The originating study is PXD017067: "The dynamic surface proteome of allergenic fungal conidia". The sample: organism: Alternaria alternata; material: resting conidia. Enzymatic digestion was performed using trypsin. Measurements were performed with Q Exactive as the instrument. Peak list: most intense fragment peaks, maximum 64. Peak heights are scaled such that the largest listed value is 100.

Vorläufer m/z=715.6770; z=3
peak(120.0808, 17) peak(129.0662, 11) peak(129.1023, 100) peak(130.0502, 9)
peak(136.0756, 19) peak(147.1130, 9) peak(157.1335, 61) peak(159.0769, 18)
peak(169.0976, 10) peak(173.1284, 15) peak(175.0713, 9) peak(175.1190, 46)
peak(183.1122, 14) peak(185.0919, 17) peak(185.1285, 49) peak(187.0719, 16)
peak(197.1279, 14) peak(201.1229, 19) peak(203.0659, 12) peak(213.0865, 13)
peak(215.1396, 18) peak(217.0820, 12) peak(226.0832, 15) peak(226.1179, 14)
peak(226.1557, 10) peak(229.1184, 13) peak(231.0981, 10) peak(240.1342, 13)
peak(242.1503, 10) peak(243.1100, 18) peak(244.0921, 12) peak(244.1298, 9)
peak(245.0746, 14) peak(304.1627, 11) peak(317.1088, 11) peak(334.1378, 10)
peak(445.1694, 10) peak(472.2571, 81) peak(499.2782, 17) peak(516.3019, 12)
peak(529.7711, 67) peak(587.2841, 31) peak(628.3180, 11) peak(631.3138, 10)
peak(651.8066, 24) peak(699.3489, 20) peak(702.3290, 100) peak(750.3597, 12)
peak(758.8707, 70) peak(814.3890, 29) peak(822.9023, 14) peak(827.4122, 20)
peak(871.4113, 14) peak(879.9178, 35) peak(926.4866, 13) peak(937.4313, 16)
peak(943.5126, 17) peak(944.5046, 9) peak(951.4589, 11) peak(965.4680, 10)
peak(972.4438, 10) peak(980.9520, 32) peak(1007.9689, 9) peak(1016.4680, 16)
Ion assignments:
157.1335 → a2
159.0769 → int(AS)
175.0713 → int(SD-28)
175.1190 → y1
185.1285 → b2
197.1279 → int(LT-18)
203.0659 → int(SD)
213.0865 → int(TE-18)
215.1396 → int(LT)
217.0820 → int(ED-28)
231.0981 → int(TE)
242.1503 → int(QL)
243.1100 → int(NQ)
245.0746 → int(ED)
317.1088 → int(SDN)
445.1694 → int(SDNQ)
472.2571 → y8(2+)
499.2782 → y4-17
516.3019 → y4
529.7711 → y9(2+)
587.2841 → y10(2+)
628.3180 → y5-17
651.8066 → y11(2+)
699.3489 → y6-17
702.3290 → y12(2+)
750.3597 → y13-17(2+)
758.8707 → y13(2+)
814.3890 → y14-17(2+)
822.9023 → y14(2+)
827.4122 → y7-17
871.4113 → y15-17(2+)
879.9178 → y15(2+)
926.4866 → y8-17
937.4313 → y16(2+)
943.5126 → y8
980.9520 → y17(2+)
1016.4680 → y18(2+)
First choice: LASDNQLTEDDVQAEANRR
How sure: 99%
Modified residues: none
Calculated monoisotopic mass: 2144.0094 Da
Precursor mass error: -0.1 ppm
Share of listed intensity explained: 70%
Cleavages seen: 13 of 18
Residues the ladder does not order: V12-E15, A16-R18